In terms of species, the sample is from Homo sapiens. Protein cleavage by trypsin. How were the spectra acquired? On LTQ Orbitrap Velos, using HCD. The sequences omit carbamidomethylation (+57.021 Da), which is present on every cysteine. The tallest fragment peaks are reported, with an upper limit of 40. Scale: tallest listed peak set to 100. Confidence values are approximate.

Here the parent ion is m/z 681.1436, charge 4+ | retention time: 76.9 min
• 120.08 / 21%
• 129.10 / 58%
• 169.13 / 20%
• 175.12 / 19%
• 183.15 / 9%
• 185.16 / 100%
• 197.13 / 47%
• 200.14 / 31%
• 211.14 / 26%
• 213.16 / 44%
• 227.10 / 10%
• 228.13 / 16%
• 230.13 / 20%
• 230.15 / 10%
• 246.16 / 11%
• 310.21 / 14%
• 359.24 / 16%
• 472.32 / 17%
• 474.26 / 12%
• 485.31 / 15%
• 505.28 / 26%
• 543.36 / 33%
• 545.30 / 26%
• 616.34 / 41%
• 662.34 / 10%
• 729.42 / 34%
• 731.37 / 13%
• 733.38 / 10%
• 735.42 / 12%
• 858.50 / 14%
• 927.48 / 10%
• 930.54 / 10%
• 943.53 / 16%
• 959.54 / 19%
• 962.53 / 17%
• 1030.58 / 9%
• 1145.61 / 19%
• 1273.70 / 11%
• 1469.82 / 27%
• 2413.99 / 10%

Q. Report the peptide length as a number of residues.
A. A total of 25 residues.

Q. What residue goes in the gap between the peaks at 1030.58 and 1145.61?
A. The peaks are 115.03 apart, matching aspartate (D) with residue mass 115.03.

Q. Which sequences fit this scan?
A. IVFTKQPEPVIPVKDATSDLAIIAR
Probability correct: 99%

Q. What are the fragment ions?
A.
120.08,imm(F)
169.13,internal PV-CO
175.12,y_1
183.15,internal IP-CO
185.16,a_2
197.13,internal PV
211.14,internal IP
213.16,b_2
227.10,internal PE
230.15,internal TK
246.16,y_2
310.21,internal PVI
359.24,y_3
472.32,y_4
505.28,internal FTKQ
543.36,y_5
735.42,y_14^2
858.50,y_8
959.54,y_9
1030.58,y_10
1145.61,y_11
1273.70,y_12
1469.82,y_14

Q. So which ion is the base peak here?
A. Assignment for m/z 185.16: a_2, i.e. the first 2 residues (IV), charge 1+, minus CO.

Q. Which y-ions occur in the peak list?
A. y1, y2, y3, y4, y5, y8, y9, y10, y11, y12 and y14.